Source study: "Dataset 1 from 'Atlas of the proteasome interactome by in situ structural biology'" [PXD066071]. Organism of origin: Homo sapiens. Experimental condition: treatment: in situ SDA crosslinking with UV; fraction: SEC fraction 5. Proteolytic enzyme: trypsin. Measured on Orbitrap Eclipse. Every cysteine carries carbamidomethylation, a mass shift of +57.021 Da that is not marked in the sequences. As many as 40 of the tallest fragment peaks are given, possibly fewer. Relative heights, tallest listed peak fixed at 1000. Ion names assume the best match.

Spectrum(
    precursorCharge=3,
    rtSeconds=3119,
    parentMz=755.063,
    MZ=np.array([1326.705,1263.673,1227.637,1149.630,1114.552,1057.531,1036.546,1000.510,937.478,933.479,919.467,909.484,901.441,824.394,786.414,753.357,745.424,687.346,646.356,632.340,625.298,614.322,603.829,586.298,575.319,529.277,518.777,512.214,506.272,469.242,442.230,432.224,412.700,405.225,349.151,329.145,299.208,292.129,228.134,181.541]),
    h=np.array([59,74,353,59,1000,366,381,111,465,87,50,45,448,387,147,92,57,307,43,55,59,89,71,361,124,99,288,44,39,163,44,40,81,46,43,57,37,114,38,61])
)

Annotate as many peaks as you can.
m/z 1114.552: y11
m/z 937.478: b9
m/z 901.441: y8
m/z 824.394: b8
m/z 1036.546: b10
m/z 1057.531: y10
m/z 586.298: y5
m/z 1227.637: y12
m/z 687.346: y6
m/z 786.414: y7
m/z 292.129: b2
m/z 1000.510: y9
m/z 529.277: y4
m/z 753.357: b7
m/z 614.322: y12++
m/z 1263.673: b13
m/z 1149.630: b11
m/z 625.298: b5
m/z 1326.705: y13
m/z 329.145: internal GGVD
m/z 919.467: b9-H2O
m/z 405.225: internal GPHL
m/z 909.484: a9
m/z 512.214: b4
m/z 349.151: b3
m/z 432.224: y3
m/z 228.134: internal LGG

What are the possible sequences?
YQGYIGAALVLGGVDVTGPHLY (prob. 0.99)

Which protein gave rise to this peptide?
Proteasome subunit beta type-7 (PSMB7, Q99436), residues 133 to 154.

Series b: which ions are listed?
b2, b3, b4, b5, b7, b8, b9, b10, b11 and b13.

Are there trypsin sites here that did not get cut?
No site was missed.